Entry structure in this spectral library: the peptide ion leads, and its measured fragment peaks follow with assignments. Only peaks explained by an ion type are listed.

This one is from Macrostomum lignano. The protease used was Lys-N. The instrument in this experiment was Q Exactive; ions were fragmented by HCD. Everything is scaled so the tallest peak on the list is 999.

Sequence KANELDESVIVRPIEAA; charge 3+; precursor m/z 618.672
102.056 (452) = immonium E
161.092 (786) = y2
297.156 (101) = b3-NH3
340.187 (172) = int PIE
357.178 (100) = int NEL
369.261 (186) = int IVR
426.198 (104) = b4-NH3
443.226 (150) = b4
496.289 (102) = int RPIE
500.273 (129) = y5
556.309 (203) = b5
656.374 (300) = y6
671.337 (367) = b6
677.871 (171) = b12^2+
755.443 (965) = y7
782.941 (119) = b14^2+
800.379 (229) = b7
847.462 (413) = b15^2+
868.527 (999) = y8
869.398 (433) = b8-H2O
887.411 (378) = b8
967.597 (123) = y9
968.467 (106) = b9-H2O
986.481 (301) = b9
Certainty: confident, 99%

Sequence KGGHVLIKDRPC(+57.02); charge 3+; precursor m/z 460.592
110.072 (567) = immonium H
112.088 (78) = immonium R-NH3
179.049 (74) = y1
195.088 (119) = int GH
209.140 (86) = int HV-CO
226.119 (56) = b3-NH3
231.627 (105) = b5-NH3^2+
237.135 (149) = int HV
240.140 (98) = b5^2+
252.110 (677) = int GGH
254.162 (244) = int RP
272.136 (61) = int DR
276.102 (224) = y2
288.169 (57) = b6-NH3^2+
294.157 (82) = int GHV
296.683 (69) = b6^2+
329.653 (83) = y5-NH3^2+
338.167 (124) = y5^2+
351.178 (343) = int GGHV
363.178 (441) = b4-NH3
380.205 (486) = b4
394.709 (76) = y6^2+
400.231 (93) = int KDR
432.203 (325) = y3
451.279 (116) = a5
454.916 (135) = parent-NH3^3+
462.246 (319) = b5-NH3
479.273 (357) = b5
513.316 (57) = int IKDR
547.231 (628) = y4
564.363 (69) = a6
575.332 (106) = b6-NH3
592.358 (191) = b6
626.336 (307) = y11^2+
658.298 (61) = y5-NH3
675.326 (999) = y5
788.410 (730) = y6
901.494 (534) = y7
1000.563 (144) = y8
Certainty: confident, 99%

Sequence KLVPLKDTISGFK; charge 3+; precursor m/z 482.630
101.108 (47) = a1
120.081 (373) = immonium F
129.103 (999) = y1-H2O
130.087 (125) = y1-NH3
147.113 (167) = y1
169.134 (35) = int VP-CO
173.129 (21) = int IS-CO
185.165 (83) = int LV-CO
197.129 (49) = int VP
201.124 (26) = int IS
211.145 (92) = b4-NH3^2+
213.160 (23) = int LV
214.192 (20) = a2
217.083 (29) = int DT
224.176 (34) = b2-H2O
225.160 (126) = b2-NH3
242.187 (54) = b2
244.130 (22) = int KD
294.181 (60) = y2
310.213 (21) = int LVP
313.260 (25) = a3
323.244 (68) = b3-H2O
324.229 (65) = b3-NH3
339.239 (55) = int PLK
341.255 (107) = b3
351.203 (70) = y3
421.280 (22) = b4-NH3
438.235 (195) = y4
438.307 (30) = b4
448.249 (39) = y8^2+
454.267 (45) = int PLKD
544.311 (25) = y10-H2O^2+
551.320 (57) = y5
551.392 (33) = b5
553.317 (231) = y10^2+
555.314 (19) = int PLKDT
602.852 (35) = y11^2+
652.368 (97) = y6
749.383 (31) = y7-H2O
767.395 (209) = y7
895.489 (115) = y8
1008.573 (49) = y9
1105.628 (49) = y10
Certainty: confident, 99%

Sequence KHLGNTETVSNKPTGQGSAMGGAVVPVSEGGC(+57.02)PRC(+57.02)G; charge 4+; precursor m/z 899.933
104.054 (85) = immonium M
110.072 (89) = immonium H
169.134 (370) = int VP-CO
186.088 (39) = int GQ
187.108 (54) = int VS
197.129 (201) = int VP
201.124 (34) = int TV
217.083 (43) = int SE
244.093 (37) = int EGG
266.162 (36) = b2
284.161 (98) = int PVS
413.203 (35) = int PVSE
472.199 (36) = y4-NH3
489.225 (227) = y4
490.763 (38) = b9^2+
579.246 (50) = y11-H2O^2+
588.251 (380) = y11^2+
637.785 (63) = y12^2+
649.256 (40) = y5
655.348 (37) = b12^2+
699.343 (35) = b21^3+
706.278 (82) = y6
718.353 (51) = b22^3+
718.690 (75) = b22^3+ isotope
763.299 (284) = y7
780.400 (41) = b7
846.932 (61) = b16^2+
881.449 (34) = b8
892.342 (122) = y8
945.974 (39) = b19-NH3^2+
954.483 (169) = b19^2+
979.374 (411) = y9
980.514 (93) = b9
1020.006 (56) = b20^2+
1077.025 (151) = b22^2+
1078.438 (76) = y10
1103.536 (45) = b23-H2O^2+
1104.037 (75) = b23-NH3^2+
1112.544 (362) = b23^2+
1153.571 (60) = b24-NH3^2+
1162.077 (284) = b24^2+
1175.495 (999) = y11
1211.614 (186) = b25^2+
1274.563 (92) = y12
1309.683 (37) = b12
Certainty: confident, 99%